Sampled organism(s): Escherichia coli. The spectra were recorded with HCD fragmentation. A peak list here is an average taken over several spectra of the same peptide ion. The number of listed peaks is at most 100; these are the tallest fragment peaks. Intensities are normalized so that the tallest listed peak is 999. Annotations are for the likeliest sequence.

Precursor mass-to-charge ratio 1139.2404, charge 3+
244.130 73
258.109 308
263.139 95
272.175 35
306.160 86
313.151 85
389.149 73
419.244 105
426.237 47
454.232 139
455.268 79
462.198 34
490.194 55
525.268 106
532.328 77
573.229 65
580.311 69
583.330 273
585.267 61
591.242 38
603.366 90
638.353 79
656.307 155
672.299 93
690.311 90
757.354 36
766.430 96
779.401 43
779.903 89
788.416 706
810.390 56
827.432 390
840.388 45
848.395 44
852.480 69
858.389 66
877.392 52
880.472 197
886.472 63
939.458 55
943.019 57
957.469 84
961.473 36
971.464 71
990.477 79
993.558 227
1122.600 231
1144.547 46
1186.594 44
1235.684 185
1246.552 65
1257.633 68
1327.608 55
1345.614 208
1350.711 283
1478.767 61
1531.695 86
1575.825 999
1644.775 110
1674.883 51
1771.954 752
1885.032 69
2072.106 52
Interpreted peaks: 258.11 b_3; 306.16 y_2; 389.15 b_4; 419.24 y_3; 454.23 int. PQDL; 490.19 int. PGDGY; 532.33 y_4; 585.27 b_6; 591.24 int. PGDGYT; 603.37 y_5; 656.31 b_7; 766.43 y_6; 779.90 y_13-NH3++; 788.42 y_13++; 810.39 b_9; 880.47 y_7; 886.47 y_15++; 943.02 y_16++; 993.56 y_8; 1122.60 y_9; 1235.68 y_10; 1246.55 b_13; 1327.61 b_14-H2O; 1345.61 b_14; 1350.71 y_11; 1478.77 y_12; 1531.70 b_15; 1575.83 y_13; 1644.78 b_16; 1674.88 y_14; 1771.95 y_15; 1885.03 y_16
Peptide: GEAMPVAPGDGYTVWLPVPQDLELNYALLMR (99%)
Elemental formula: C156H239N37O45S2; Theoretical neutral mass: 3414.6992 Da; Intensity explained: 70%; Residues whose order the peaks leave open: G1-A3, P5-V6, P8-G9, D10-T13, M30-R31